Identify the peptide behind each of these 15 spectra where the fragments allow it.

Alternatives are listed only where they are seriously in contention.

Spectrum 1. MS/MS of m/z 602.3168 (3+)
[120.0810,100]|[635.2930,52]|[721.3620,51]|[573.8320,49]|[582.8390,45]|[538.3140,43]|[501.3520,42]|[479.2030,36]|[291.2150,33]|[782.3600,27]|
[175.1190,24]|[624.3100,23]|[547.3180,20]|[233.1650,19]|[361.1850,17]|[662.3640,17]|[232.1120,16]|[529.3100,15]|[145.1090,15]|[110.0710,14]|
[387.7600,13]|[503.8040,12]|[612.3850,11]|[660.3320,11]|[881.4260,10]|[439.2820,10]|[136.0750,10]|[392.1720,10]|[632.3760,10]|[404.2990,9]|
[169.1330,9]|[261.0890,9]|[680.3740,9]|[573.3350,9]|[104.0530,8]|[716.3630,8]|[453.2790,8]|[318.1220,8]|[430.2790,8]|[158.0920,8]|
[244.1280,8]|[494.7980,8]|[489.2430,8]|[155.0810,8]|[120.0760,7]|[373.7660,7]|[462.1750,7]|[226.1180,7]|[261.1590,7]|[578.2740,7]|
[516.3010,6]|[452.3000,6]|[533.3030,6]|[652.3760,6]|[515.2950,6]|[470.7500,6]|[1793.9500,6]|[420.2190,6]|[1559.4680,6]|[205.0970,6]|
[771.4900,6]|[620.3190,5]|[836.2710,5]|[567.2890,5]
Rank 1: [iTRAQ4plex]-TLSSFFGSLPGFSSAR
Certainty: 0.90
Also possible: none
Protein's organism: Mus musculus | Stretches of unproven order: T1-S4, F6-L9, S13-A15
Interpreted peaks:
175.1190,y1
420.2190,y4
567.2890,y5
624.3100,y6
721.3620,y7
361.1850,y7²⁺
533.3030,b4
680.3740,b5
158.0920,y1-NH3
515.2950,b4-H2O
662.3640,b5-H2O
652.3760,a5
120.0810,imm F
145.1090,whole tag

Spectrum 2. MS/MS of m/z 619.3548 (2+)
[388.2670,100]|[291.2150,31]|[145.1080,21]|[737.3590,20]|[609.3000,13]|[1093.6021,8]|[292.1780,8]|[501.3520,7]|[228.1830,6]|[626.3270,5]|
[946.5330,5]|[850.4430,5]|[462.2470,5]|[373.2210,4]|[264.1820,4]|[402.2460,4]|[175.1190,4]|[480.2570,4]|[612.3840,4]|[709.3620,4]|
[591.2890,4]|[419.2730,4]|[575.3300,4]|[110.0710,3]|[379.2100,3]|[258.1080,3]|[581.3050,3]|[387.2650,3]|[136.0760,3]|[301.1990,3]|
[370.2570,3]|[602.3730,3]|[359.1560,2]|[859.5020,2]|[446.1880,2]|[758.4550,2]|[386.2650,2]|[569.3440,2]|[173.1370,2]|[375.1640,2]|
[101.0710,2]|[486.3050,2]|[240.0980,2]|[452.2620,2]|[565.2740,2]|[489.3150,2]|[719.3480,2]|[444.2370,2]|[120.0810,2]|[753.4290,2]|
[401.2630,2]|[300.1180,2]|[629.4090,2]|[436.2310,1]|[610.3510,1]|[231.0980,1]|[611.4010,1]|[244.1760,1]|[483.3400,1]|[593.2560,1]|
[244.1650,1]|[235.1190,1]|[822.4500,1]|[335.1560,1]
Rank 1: [iTRAQ4plex]-FSTEQLPK[iTRAQ4plex]
Certainty: 0.99
Also possible: none
Protein's organism: Mus musculus | Stretches of unproven order: none
Interpreted peaks:
291.2150,y1
388.2670,y2
501.3520,y3
629.4090,y4
758.4550,y5
859.5020,y6
946.5330,y7
292.1780,b1
379.2100,b2
480.2570,b3
609.3000,b4
737.3590,b5
850.4430,b6
370.2570,y2-H2O
483.3400,y3-H2O
611.4010,y4-H2O
612.3840,y4-NH3
462.2470,b3-H2O
591.2890,b4-H2O
719.3480,b5-H2O
264.1820,a1
452.2620,a3
581.3050,a4
709.3620,a5
822.4500,a6
610.3510,precursor-H2O²⁺
231.0980,internal TE
240.0980,internal EQ-H2O
258.1080,internal EQ
359.1560,internal TEQ
446.1880,internal STEQ
101.0710,imm Q
120.0810,imm F
145.1080,whole tag

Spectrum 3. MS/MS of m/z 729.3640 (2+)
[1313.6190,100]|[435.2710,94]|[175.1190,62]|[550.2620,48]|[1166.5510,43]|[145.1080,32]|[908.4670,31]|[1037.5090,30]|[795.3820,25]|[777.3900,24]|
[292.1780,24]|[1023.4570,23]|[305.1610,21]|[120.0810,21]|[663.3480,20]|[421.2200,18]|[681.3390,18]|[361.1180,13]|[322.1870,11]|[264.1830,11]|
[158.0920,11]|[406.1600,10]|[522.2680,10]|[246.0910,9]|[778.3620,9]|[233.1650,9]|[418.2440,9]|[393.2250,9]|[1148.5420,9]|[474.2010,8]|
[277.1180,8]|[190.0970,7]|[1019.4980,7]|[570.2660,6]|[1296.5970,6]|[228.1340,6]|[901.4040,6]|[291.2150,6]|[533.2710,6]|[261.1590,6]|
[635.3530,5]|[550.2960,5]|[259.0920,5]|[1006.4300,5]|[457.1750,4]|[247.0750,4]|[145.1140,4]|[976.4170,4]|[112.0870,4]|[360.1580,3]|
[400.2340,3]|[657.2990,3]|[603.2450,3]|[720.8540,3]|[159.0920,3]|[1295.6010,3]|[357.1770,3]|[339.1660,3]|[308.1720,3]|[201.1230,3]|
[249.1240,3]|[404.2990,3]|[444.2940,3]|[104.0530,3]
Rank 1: [iTRAQ4plex]-FEELNMDLFR
Certainty: 0.99
Also possible: none
Protein's organism: Mus musculus | Stretches of unproven order: none
Interpreted peaks:
175.1190,y1
322.1870,y2
435.2710,y3
550.2960,y4
681.3390,y5
795.3820,y6
908.4670,y7
1037.5090,y8
1166.5510,y9
292.1780,b1
421.2200,b2
550.2620,b3
663.3480,b4
777.3900,b5
1023.4570,b7
158.0920,y1-NH3
305.1610,y2-NH3
418.2440,y3-NH3
533.2710,y4-NH3
778.3620,y6-NH3
1019.4980,y8-H2O
1148.5420,y9-H2O
1006.4300,b7-NH3
264.1830,a1
393.2250,a2
522.2680,a3
635.3530,a4
720.8540,precursor-NH3²⁺
228.1340,internal LN
233.1650,internal LF-CO
246.0910,internal NM
247.0750,internal MD
259.0920,internal EE
261.1590,internal LF
339.1660,internal ELN-H2O
357.1770,internal ELN
360.1580,internal MDL
361.1180,internal NMD
474.2010,internal LNMD
104.0530,imm M
112.0870,imm R-NH3
120.0810,imm F
145.1080,whole tag

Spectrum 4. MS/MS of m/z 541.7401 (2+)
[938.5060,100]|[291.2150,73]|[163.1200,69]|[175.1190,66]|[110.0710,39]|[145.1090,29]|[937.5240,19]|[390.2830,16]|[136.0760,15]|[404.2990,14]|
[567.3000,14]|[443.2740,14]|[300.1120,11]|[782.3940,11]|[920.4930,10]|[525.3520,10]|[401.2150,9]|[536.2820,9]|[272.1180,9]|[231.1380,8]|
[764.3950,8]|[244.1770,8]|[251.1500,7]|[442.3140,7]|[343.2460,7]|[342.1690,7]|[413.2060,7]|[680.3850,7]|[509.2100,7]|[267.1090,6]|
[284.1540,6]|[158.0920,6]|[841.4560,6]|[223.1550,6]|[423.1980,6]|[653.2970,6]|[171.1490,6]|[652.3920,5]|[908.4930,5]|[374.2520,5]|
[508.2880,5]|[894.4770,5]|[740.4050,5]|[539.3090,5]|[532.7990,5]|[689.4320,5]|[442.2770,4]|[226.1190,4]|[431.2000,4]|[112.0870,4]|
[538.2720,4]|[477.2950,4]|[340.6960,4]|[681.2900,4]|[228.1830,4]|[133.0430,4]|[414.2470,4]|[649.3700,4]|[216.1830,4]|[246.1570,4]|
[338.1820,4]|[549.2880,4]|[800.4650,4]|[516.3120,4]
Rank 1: [iTRAQ4plex]-QEDEMMR
Certainty: 0.60
Also possible: none
Interpreted peaks:
175.1190,y1
158.0920,y1-NH3
112.0870,imm R-NH3
145.1090,whole tag

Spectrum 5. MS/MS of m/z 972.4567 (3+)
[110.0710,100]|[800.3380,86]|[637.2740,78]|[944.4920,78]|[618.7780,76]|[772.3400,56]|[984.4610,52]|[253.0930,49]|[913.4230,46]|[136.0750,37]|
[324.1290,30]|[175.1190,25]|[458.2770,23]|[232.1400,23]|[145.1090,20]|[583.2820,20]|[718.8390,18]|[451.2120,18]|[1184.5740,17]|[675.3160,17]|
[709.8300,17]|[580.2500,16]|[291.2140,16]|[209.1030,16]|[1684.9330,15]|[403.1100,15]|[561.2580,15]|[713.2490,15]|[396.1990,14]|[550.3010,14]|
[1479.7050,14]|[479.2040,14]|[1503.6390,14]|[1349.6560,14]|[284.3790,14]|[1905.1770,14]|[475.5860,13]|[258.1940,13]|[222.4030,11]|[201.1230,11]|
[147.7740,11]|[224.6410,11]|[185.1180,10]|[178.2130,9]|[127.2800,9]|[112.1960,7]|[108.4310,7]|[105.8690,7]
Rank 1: [iTRAQ4plex]-SSC[Carbamidomethyl]TGYIAHDISMFQEPAYSLHTR
Certainty: 0.99
Also possible: none
Protein's organism: Mus musculus | Stretches of unproven order: S2-C3, M13-E16, P17-T23
Interpreted peaks:
175.1190,y1
944.4920,y8
1479.7050,y12
232.1400,b1
479.2040,b3
580.2500,b4
637.2740,b5
800.3380,b6
913.4230,b7
984.4610,b8
561.2580,b9²⁺
618.7780,b10²⁺
675.3160,b11²⁺
718.8390,b12²⁺
396.1990,y3-NH3
1184.5740,y10-NH3
709.8300,b12-H2O²⁺
451.2120,a3
772.3400,a6
201.1230,internal IS
209.1030,internal AH
253.0930,internal HD
324.1290,internal AHD
110.0710,imm H
136.0750,imm Y
145.1090,whole tag

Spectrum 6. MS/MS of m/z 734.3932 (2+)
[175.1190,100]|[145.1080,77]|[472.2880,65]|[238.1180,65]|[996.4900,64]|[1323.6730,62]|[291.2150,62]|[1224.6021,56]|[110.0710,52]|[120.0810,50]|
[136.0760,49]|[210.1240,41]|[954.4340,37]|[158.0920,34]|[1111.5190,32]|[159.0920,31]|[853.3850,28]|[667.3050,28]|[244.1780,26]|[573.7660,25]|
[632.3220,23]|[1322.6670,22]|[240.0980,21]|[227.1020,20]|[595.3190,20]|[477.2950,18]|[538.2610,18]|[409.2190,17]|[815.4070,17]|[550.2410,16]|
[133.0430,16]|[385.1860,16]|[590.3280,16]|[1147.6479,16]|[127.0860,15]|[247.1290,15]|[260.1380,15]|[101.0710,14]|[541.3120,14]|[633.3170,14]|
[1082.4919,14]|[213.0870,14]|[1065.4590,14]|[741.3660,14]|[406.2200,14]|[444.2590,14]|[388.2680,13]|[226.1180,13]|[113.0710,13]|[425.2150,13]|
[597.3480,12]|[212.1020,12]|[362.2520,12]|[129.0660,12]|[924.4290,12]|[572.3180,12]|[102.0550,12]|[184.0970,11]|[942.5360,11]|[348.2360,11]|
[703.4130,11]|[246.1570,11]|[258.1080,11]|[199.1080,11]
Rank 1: [iTRAQ4plex]-VLDC[Carbamidomethyl]LQGISYR
Certainty: 0.99
Also possible: none
Protein's organism: Mus musculus | Stretches of unproven order: L5-Q6, G7-I8, S9-Y10
Interpreted peaks:
175.1190,y1
425.2150,y3
595.3190,y5
996.4900,y8
1111.5190,y9
1224.6021,y10
244.1780,b1
472.2880,b3
632.3220,b4
158.0920,y1-NH3
101.0710,imm Q
133.0430,imm C(cam)
136.0760,imm Y
145.1080,whole tag

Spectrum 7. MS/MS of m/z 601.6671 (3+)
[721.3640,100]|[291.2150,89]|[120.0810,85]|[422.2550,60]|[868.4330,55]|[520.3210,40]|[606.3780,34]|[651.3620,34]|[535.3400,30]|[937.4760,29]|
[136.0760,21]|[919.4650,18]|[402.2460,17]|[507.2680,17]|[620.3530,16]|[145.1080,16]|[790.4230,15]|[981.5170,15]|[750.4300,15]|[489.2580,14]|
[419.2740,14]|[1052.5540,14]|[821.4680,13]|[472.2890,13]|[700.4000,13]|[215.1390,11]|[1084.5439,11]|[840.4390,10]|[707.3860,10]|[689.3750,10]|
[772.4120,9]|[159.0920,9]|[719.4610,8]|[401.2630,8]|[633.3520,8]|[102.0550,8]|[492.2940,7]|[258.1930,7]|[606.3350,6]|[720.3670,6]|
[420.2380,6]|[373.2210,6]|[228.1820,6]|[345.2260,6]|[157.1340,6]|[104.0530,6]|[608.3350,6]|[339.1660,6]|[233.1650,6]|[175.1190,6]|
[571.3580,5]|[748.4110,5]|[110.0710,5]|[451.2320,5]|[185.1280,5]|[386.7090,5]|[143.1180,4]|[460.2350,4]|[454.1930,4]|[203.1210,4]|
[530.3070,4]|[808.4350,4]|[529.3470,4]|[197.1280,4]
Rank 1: [iTRAQ4plex]-FQSISTEFLALMK[iTRAQ4plex]
Certainty: 0.99
Also possible: none
Protein's organism: Mus musculus | Stretches of unproven order: F1-Q2
Interpreted peaks:
291.2150,y1
422.2550,y2
535.3400,y3
606.3780,y4
719.4610,y5
420.2380,b2
507.2680,b3
620.3530,b4
707.3860,b5
808.4350,b6
937.4760,b7
1084.5439,b8
203.1210,y2-NH3²⁺
489.2580,b3-H2O
689.3750,b5-H2O
790.4230,b6-H2O
919.4650,b7-H2O
157.1340,internal LA-CO
185.1280,internal LA
102.0550,imm E
104.0530,imm M
120.0810,imm F
145.1080,whole tag
Apparently also in the isolation window: [iTRAQ4plex]-ISFNDFLAVMTQK[iTRAQ4plex] (3+), giving b2 345.2260, y2 419.2740, b3 492.2940, y3 520.3210, b4 606.3350, y4 651.3620, b5 721.3640, y5 750.4300, y6 821.4680, b6 868.4330, b7 981.5170, b8 1052.5540

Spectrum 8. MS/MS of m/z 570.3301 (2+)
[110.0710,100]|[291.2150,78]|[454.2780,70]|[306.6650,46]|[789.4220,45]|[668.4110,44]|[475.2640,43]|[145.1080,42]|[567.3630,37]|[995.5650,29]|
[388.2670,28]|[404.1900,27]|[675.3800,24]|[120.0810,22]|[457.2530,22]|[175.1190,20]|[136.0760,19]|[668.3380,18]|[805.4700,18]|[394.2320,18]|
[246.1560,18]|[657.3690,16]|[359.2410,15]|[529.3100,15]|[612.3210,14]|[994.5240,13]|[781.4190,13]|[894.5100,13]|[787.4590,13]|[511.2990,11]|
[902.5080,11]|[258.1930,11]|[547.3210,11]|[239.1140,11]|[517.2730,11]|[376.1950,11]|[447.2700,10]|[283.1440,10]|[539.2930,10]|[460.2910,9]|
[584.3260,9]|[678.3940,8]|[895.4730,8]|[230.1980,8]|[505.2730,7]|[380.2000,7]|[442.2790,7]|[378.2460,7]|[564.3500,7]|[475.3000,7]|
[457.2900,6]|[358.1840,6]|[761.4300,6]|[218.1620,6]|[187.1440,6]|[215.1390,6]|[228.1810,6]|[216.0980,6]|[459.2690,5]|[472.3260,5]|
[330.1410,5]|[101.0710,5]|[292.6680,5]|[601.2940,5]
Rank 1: [iTRAQ4plex]-TIIETM[Oxidation]K[iTRAQ4plex]
Certainty: 0.98
Also possible: none
Protein's organism: Mus musculus | Stretches of unproven order: T5-M6
Interpreted peaks:
291.2150,y1
539.2930,y3
668.3380,y4
781.4190,y5
894.5100,y6
246.1560,b1
359.2410,b2
472.3260,b3
475.3000,y3-CH4SO
218.1620,a1
145.1080,whole tag

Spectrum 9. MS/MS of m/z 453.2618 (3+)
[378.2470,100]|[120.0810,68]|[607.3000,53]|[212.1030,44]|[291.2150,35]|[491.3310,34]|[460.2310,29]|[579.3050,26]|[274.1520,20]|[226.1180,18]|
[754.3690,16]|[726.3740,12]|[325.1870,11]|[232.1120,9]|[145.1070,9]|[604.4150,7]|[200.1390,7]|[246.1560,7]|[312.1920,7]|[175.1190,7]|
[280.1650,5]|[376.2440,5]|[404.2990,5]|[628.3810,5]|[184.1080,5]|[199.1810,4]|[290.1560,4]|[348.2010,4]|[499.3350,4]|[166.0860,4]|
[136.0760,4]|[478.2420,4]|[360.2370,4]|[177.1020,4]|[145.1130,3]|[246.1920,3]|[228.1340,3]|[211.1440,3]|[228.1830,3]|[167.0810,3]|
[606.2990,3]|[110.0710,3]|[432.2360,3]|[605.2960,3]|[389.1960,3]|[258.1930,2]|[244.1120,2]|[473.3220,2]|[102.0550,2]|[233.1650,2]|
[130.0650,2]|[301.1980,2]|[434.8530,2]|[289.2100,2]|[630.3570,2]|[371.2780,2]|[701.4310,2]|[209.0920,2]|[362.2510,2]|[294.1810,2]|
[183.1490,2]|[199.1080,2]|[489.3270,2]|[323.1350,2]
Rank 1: [iTRAQ4plex]-EWFFLISK[iTRAQ4plex]
Certainty: 0.85
Also possible: [iTRAQ4plex]-EWFFLLSK[iTRAQ4plex] (0.15)
Stretches of unproven order: none
Interpreted peaks for the first candidate:
291.2150,y1
378.2470,y2
491.3310,y3
604.4150,y4
376.2440,y5²⁺
274.1520,b1
460.2310,b2
607.3000,b3
754.3690,b4
360.2370,y2-H2O
473.3220,y3-H2O
246.1560,a1
432.2360,a2
579.3050,a3
726.3740,a4
102.0550,imm E
120.0810,imm F

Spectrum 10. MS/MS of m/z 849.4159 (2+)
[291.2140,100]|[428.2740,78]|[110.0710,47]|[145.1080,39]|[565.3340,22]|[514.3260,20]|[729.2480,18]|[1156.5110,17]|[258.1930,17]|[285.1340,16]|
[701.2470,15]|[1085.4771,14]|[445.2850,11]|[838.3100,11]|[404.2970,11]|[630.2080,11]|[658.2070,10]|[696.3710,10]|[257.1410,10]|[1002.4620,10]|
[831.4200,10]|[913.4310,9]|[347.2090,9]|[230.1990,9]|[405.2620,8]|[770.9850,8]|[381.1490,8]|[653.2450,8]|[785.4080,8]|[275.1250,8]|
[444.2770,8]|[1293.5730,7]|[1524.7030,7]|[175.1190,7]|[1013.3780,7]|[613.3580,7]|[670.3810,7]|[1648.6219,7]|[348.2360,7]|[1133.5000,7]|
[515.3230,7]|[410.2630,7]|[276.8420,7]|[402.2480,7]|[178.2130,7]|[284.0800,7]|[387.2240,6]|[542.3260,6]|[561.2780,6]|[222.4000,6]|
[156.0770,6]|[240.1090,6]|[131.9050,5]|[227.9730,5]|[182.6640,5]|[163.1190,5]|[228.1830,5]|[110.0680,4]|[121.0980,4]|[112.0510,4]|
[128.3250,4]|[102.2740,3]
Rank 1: [iTRAQ4plex]-IFHAGDC[Carbamidomethyl]GMHHK[iTRAQ4plex]
Certainty: 0.99
Also possible: none
Protein's organism: Mus musculus | Stretches of unproven order: C7-G8
Interpreted peaks:
291.2140,y1
428.2740,y2
565.3340,y3
696.3710,y4
913.4310,y6
1085.4771,y8
1156.5110,y9
1293.5730,y10
258.1930,b1
405.2620,b2
542.3260,b3
613.3580,b4
670.3810,b5
785.4080,b6
1002.4620,b8
1133.5000,b9
410.2630,y2-H2O
230.1990,a1
514.3260,a3
257.1410,internal FH-CO
275.1250,internal HH
285.1340,internal FH
110.0710,imm H
145.1080,whole tag

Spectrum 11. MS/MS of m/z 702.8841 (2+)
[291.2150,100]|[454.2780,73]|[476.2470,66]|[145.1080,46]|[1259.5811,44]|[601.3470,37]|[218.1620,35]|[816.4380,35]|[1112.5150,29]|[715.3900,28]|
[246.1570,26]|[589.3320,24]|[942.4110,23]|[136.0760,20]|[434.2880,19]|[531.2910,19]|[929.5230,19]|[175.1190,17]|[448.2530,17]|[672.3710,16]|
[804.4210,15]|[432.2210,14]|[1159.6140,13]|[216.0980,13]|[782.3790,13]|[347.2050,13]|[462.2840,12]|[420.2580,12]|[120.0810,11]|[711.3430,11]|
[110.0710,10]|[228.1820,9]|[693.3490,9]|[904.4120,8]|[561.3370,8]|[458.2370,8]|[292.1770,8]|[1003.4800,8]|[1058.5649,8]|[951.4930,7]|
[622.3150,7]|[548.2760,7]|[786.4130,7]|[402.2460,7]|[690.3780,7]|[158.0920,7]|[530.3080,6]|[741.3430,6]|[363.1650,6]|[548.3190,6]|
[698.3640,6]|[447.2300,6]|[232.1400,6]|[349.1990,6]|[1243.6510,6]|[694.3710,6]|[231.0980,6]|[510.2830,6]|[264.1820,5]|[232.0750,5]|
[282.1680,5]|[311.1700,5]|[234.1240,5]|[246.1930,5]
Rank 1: [iTRAQ4plex]-TTELTNFYK[iTRAQ4plex]
Certainty: 0.99
Also possible: none
Protein's organism: Mus musculus | Stretches of unproven order: none
Interpreted peaks:
291.2150,y1
454.2780,y2
601.3470,y3
715.3900,y4
816.4380,y5
929.5230,y6
1058.5649,y7
1159.6140,y8
246.1570,b1
347.2050,b2
476.2470,b3
589.3320,b4
690.3780,b5
804.4210,b6
951.4930,b7
698.3640,y4-NH3
458.2370,b3-H2O
672.3710,b5-H2O
786.4130,b6-H2O
218.1620,a1
448.2530,a3
561.3370,a4
694.3710,precursor-NH3²⁺
216.0980,internal TN
231.0980,internal TE
363.1650,internal TNF
120.0810,imm F
136.0760,imm Y
145.1080,whole tag

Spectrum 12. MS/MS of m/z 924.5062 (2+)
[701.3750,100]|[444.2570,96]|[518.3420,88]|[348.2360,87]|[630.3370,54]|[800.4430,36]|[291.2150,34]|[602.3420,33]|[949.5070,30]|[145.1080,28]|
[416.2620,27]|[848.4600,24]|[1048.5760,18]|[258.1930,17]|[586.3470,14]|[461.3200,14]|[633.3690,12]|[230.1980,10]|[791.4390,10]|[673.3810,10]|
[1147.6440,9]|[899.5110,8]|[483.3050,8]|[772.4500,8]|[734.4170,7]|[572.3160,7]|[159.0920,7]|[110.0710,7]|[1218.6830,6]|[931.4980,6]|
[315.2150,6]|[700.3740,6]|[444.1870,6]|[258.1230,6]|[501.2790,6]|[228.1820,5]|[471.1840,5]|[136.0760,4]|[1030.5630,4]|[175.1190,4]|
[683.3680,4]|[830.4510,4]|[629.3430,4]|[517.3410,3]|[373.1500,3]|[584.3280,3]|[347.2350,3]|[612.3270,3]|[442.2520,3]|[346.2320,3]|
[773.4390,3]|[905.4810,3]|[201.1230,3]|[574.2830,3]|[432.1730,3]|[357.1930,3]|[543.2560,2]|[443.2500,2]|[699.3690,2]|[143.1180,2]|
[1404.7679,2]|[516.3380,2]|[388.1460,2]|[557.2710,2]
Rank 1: [iTRAQ4plex]-LGEWAVVTGGTDGIGK[iTRAQ4plex]
Certainty: 0.99
Also possible: none
Stretches of unproven order: none
Interpreted peaks:
291.2150,y1
348.2360,y2
461.3200,y3
518.3420,y4
633.3690,y5
734.4170,y6
791.4390,y7
848.4600,y8
949.5070,y9
1048.5760,y10
1147.6440,y11
1218.6830,y12
1404.7679,y13
258.1930,b1
315.2150,b2
444.2570,b3
630.3370,b4
701.3750,b5
800.4430,b6
899.5110,b7
830.4510,y8-H2O
931.4980,y9-H2O
1030.5630,y10-H2O
612.3270,b4-H2O
683.3680,b5-H2O
230.1980,a1
416.2620,a3
602.3420,a4
673.3810,a5
772.4500,a6
201.1230,internal VT
258.1230,internal WA
357.1930,internal WAV
373.1500,internal GEW
444.1870,internal GEWA
159.0920,imm W
145.1080,whole tag

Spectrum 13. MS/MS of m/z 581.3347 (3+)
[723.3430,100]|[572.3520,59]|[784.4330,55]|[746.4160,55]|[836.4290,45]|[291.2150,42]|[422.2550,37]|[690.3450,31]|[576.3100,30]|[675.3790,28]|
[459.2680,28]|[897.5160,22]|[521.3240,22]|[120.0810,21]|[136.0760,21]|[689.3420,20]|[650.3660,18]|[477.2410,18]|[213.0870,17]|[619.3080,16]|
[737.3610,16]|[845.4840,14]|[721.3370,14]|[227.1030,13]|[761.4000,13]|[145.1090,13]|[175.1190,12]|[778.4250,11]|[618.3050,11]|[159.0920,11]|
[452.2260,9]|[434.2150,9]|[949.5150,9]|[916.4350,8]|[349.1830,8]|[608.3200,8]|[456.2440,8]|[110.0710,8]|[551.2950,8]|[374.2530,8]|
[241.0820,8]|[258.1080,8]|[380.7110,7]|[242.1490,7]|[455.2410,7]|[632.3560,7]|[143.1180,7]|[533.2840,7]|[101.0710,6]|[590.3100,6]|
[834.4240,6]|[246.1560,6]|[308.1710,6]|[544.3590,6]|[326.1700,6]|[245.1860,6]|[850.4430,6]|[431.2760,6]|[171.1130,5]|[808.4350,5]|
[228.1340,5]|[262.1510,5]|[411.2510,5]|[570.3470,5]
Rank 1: [iTRAQ4plex]-NSLLPDIVAVVQSSR
Certainty: 0.99
Also possible: none
Protein's organism: Mus musculus | Stretches of unproven order: N1-L3, P5-D6
Interpreted peaks:
175.1190,y1
262.1510,y2
349.1830,y3
477.2410,y4
576.3100,y5
675.3790,y6
746.4160,y7
845.4840,y8
459.2680,b3
572.3520,b4
784.4330,b6
897.5160,b7
431.2760,a3
544.3590,a4
326.1700,internal LPD
101.0710,imm Q
145.1090,whole tag

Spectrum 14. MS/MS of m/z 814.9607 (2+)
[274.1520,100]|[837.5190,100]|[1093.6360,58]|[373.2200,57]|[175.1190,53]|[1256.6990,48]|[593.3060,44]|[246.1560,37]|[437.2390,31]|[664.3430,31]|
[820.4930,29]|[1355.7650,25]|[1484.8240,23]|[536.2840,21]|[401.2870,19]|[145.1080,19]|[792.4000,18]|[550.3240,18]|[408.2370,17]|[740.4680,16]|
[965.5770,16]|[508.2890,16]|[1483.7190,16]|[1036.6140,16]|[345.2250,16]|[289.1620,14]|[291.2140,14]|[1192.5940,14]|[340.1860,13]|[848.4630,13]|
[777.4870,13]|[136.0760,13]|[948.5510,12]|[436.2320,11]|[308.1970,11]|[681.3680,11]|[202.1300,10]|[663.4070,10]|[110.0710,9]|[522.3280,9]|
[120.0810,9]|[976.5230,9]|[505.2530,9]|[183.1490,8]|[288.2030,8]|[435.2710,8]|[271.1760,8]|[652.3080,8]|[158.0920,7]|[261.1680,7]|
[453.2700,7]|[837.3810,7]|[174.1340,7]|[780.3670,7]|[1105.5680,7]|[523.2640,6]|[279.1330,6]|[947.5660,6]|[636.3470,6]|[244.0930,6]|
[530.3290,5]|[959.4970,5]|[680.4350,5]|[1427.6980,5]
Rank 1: [iTRAQ4plex]-EVYGAQPPIELLR
Certainty: 0.99
Also possible: none
Stretches of unproven order: P8-I9
Interpreted peaks:
175.1190,y1
288.2030,y2
401.2870,y3
530.3290,y4
740.4680,y6
837.5190,y7
965.5770,y8
1036.6140,y9
1093.6360,y10
1256.6990,y11
1355.7650,y12
274.1520,b1
373.2200,b2
536.2840,b3
593.3060,b4
664.3430,b5
792.4000,b6
158.0920,y1-NH3
271.1760,y2-NH3
820.4930,y7-NH3
947.5660,y8-H2O
948.5510,y8-NH3
246.1560,a1
345.2250,a2
508.2890,a3
636.3470,a5
308.1970,internal PPI
340.1860,internal PIE
437.2390,internal PPIE
453.2700,internal PIEL
550.3240,internal PPIEL
663.4070,internal PPIELL
136.0760,imm Y
145.1080,whole tag

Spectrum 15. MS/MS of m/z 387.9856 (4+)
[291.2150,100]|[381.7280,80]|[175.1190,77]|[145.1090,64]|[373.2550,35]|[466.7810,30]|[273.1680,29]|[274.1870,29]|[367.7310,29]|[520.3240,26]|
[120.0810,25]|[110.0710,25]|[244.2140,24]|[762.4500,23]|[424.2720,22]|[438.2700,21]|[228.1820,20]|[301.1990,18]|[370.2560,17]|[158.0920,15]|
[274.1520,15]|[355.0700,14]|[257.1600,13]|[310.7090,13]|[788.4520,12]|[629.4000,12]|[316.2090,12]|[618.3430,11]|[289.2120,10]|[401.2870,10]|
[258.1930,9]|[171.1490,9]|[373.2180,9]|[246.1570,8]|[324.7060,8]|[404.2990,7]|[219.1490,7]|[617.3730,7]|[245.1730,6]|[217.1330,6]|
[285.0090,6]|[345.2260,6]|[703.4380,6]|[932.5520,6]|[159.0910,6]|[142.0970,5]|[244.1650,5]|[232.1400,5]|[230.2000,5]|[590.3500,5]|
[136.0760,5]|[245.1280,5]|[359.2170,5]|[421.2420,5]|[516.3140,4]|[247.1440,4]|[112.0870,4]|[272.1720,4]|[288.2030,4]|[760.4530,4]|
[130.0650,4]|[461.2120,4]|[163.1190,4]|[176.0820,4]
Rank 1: [iTRAQ4plex]-HRPLNLGPFVVR
Certainty: 0.99
Also possible: none
Protein's organism: Mus musculus | Stretches of unproven order: H1-R2, P3-L4, L6-G7
Interpreted peaks:
175.1190,y1
274.1870,y2
373.2550,y3
520.3240,y4
617.3730,y5
438.2700,b2
324.7060,b4²⁺
762.4500,b5
381.7280,b5²⁺
932.5520,b7
466.7810,b7²⁺
158.0920,y1-NH3
257.1600,y2-NH3
421.2420,b2-NH3
373.2180,b5-NH3²⁺
217.1330,internal PF-CO
219.1490,internal FV-CO
245.1280,internal PF
247.1440,internal FV
110.0710,imm H
112.0870,imm R-NH3
120.0810,imm F
145.1090,whole tag

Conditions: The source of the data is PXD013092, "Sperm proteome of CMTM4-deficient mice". The sample was prepared from Mus musculus. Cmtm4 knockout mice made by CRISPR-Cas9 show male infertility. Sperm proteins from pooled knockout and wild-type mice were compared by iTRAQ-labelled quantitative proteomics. The protein sample was treated with trypsin for digestion. Recorded on Q Exactive.